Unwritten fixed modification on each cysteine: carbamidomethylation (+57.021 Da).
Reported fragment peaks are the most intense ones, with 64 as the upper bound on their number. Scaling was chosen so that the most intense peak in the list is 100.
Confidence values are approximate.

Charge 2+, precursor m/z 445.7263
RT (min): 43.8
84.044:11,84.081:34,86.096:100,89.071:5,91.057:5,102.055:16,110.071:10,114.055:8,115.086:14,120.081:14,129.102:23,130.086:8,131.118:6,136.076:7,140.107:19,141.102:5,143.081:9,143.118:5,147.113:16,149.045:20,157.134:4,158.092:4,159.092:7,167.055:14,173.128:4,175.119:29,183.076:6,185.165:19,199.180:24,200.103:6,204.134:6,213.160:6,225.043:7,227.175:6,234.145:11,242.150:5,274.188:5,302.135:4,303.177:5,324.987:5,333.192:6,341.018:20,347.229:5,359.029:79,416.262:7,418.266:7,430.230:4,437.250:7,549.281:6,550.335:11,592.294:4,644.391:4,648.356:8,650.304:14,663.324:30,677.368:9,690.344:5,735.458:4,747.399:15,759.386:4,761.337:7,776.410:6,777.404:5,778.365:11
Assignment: (+42.01)-AETEALSK
Match probability: 0.99
Monoisotopic mass: 889.4393 Da
Error: -1.4 ppm
Share of listed intensity explained: 33%
Bonds covered: 6 of 7
Order not shown by the fragments: T3-E4
Explained peaks: immonium E-18 84.04; immonium K-17 84.08; immonium L/I 86.10; immonium E 102.06; b1 114.06; y1-18 129.10; y1-17 130.09; y1 147.11; y2 234.15; internal TEA 302.14; y3 347.23; y4 418.27; y6 648.36; y7-18 759.39; y7 777.40

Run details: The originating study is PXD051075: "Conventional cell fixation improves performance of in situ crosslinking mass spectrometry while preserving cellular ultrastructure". The study's record names Escherichia coli and Homo sapiens. Conditions of this sample: strain: A549; material: cells; treatment: no fixation; dose: 1 mM labeling reagent; time: 30 min labeling; medium: Ham's F-12K with 10% FBS. Proteolytic enzyme: trypsin. Which instrument and fragmentation? Orbitrap Eclipse and HCD.